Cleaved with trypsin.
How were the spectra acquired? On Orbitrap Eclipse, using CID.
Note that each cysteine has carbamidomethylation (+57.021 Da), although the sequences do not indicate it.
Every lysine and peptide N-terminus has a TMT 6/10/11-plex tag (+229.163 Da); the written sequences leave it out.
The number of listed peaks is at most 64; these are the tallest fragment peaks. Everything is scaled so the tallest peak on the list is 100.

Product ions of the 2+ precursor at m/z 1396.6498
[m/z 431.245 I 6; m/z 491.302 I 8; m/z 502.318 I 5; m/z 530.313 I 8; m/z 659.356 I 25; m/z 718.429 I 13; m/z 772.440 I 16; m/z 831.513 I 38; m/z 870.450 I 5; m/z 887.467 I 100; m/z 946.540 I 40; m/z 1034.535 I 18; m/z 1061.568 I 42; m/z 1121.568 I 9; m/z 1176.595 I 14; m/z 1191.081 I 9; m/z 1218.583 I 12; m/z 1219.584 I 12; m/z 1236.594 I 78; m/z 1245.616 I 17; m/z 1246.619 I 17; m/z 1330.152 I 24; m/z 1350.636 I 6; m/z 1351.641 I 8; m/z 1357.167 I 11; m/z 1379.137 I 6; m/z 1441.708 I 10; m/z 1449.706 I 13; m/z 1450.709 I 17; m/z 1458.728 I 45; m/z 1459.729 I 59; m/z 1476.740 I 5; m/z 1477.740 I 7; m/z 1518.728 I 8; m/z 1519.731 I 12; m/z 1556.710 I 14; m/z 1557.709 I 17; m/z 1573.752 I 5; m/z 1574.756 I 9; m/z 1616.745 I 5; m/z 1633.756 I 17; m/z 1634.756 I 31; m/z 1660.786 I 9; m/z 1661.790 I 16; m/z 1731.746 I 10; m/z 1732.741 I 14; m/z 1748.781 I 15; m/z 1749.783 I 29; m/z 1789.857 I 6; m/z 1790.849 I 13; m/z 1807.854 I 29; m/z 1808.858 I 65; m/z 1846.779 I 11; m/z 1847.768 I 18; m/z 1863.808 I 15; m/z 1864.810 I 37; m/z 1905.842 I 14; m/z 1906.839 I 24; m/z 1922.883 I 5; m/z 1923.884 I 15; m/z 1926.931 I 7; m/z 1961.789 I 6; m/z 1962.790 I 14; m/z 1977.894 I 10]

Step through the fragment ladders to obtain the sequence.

Charge 2+ and m/z 1396.6498 put the neutral mass of the precursor at 2791.285 Da.

We read the y series from the C-terminus, starting from water plus a proton (19.018):
y2 491.302: +472.284 = a mass that would fit D + K(+229.16)
y4 718.429: +227.127 = a mass that would fit A + R, or L/I + N, or Q + V
y5 831.513: +113.084 = L/I
y6 946.540: +115.027 = D
y7 1061.568: +115.028 = D
y8 1176.595: +115.027 = D
y 1556.710: +380.115 = an unread stretch
y 1905.842: +349.132 = a mass that would fit W + Y
Difference between MH+ and the last y ion: 886.45 = an unread stretch

b series, N-terminal end first, starting from the mass of a proton (1.007):
b2 431.245: +430.238 = a mass that would fit N + S, after taking off the terminal +229.16
b3 530.313: +99.068 = V
b4 659.356: +129.043 = E
b5 772.440: +113.084 = L/I
b6 887.467: +115.027 = D
b7 1034.535: +147.068 = F
b8 1121.568: +87.033 = S
b9 1236.594: +115.026 = D
b10 1350.636: +114.042 = N
b11 1449.706: +99.070 = V
b 1731.746: +282.040 = an unread stretch
b 1961.789: +230.043 = maybe D + D

b 1449.706 plus y 1176.595 differs from the neutral mass plus two protons by 167.00 = S(+79.97)

These singly charged ions give only part of the sequence: <430.238>VELDFSDNVS(ph)DDDL<227.127><472.284>. L stands for leucine or isoleucine, which have the same mass.

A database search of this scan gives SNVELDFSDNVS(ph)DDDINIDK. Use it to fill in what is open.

430.238 Da is (tmt)-SN, whose residues add up to 430.238.
227.127 Da is NI, whose residues add up to 227.127.
472.284 Da is DK(tmt), whose residues add up to 472.285.
Calculated mass 2791.284 Da; observed 2791.285 Da.

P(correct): 0.99
Peaks accounted for:
491.302,y2
718.429,y4
831.513,y5
946.540,y6
1061.568,y7
1176.595,y8
1556.710,y11
1905.842,y14
431.245,b2
530.313,b3
659.356,b4
772.440,b5
887.467,b6
1034.535,b7
1121.568,b8
1236.594,b9
1350.636,b10
1449.706,b11
1731.746,b13
1961.789,b15
1245.616,y9-H3PO4
1458.728,y11-H3PO4
1573.752,y12-H3PO4
1660.786,y13-H3PO4
1807.854,y14-H3PO4
1922.883,y15-H3PO4
1218.583,b9-H2O
1518.728,b12-H3PO4
1633.756,b13-H3PO4
1748.781,b14-H3PO4
1863.808,b15-H3PO4
502.318,a3
1219.584,b9-H2O iso1
1246.619,y9-H3PO4 iso1
1351.641,b10 iso1
1450.709,b11 iso1
1459.729,y11-H3PO4 iso1
1519.731,b12-H3PO4 iso1
1557.709,y11 iso1
1574.756,y12-H3PO4 iso1
1634.756,b13-H3PO4 iso1
1661.790,y13-H3PO4 iso1
1732.741,b13 iso1
1749.783,b14-H3PO4 iso1
1906.839,y14 iso1